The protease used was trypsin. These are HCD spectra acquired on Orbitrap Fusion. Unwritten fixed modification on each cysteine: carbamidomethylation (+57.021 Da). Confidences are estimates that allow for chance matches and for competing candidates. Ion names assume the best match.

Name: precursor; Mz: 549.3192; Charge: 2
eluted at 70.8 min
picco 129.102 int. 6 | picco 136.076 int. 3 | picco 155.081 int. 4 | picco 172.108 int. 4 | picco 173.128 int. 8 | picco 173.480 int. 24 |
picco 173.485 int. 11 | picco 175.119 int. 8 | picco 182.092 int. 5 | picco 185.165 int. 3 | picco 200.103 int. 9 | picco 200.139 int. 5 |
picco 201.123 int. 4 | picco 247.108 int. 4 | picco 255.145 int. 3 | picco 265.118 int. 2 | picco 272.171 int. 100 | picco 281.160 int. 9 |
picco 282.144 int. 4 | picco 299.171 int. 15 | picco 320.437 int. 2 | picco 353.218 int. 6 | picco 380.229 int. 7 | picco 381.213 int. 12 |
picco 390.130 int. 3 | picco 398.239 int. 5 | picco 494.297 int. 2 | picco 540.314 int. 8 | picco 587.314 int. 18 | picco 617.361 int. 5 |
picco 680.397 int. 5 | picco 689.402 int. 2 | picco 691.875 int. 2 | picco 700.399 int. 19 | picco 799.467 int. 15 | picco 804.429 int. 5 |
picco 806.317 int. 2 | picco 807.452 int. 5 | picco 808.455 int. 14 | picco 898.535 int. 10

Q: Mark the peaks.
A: y1 175.119 | y2 272.171 | y5 587.314 | y6 700.399 | y7 799.467 | y8 898.535 | b2 200.103 | b3 299.171 | b4 398.239 | y2-NH3 255.145 | b2-H2O 182.092 | b3-H2O 281.160 | b3-NH3 282.144 | b4-H2O 380.229 | b4-NH3 381.213 | b5-NH3 494.297 | b8-H2O 808.455 | a2 172.108 | precursor-H2O++ 540.314 | IS-CO internal 173.128 | IS internal 201.123

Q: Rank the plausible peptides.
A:
1) QAVVISIDPR: 99%

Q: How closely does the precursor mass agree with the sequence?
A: Theoretical m/z 549.3193; mass error -0.2 ppm.